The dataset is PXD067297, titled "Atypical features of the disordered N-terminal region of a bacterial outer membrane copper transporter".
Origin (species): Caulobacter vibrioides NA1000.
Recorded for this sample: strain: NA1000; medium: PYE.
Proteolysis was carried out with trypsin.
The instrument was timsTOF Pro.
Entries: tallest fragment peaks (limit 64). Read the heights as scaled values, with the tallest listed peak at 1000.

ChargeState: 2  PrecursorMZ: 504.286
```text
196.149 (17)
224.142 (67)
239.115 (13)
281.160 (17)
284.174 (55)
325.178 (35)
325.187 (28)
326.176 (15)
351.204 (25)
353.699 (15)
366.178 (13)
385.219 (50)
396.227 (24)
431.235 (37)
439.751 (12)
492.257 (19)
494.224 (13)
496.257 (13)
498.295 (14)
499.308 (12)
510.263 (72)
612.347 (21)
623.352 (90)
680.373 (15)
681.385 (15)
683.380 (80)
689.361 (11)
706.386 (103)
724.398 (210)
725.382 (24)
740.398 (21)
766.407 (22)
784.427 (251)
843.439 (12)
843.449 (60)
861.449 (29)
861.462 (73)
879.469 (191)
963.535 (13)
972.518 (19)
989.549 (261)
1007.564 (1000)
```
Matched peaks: no assignments
ID: unknown
Observed mass: 1006.557 Da